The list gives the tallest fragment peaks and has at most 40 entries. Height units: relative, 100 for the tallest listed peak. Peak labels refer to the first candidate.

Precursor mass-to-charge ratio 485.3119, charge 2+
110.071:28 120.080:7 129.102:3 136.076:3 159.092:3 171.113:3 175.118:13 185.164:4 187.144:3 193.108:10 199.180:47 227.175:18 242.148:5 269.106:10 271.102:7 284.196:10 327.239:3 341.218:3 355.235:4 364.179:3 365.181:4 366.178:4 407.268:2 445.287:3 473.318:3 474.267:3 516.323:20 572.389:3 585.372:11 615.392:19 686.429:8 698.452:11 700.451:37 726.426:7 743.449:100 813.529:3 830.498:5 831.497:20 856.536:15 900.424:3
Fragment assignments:
internal-LG	171.113
y1	175.118
a2	199.180
b2	227.175
internal-LGA	242.148
b3	284.196
a4	327.239
internal-LGAV	341.218
b4	355.235
y3	445.287
y4	516.323
y5	615.392
y6	686.429
y7-NH3	726.426
y7	743.449
y8	856.536
Assignment: ILGAVAK[Carbamyl]VR (confidence 0.90)
Modifications: carbamylation on K7
Theoretical neutral mass: 968.6131 Da
Cleavages seen: 7 of 8
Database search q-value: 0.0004
Source protein: Vinculin (VCL, P18206)
Species: Homo sapiens
Measured neutral mass: 968.609 Da
Residues whose order the peaks leave open: K7-V8

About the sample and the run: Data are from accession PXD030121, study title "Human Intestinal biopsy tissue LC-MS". Material from Homo sapiens was analysed. Conditions of this sample: material: colon biopsy tissue; clinical group: severe ulcerative colitis; treatment: none (no infliximab history). Digestion enzyme: trypsin. Mass spectrometer Orbitrap Exploris 480, fragmentation HCD.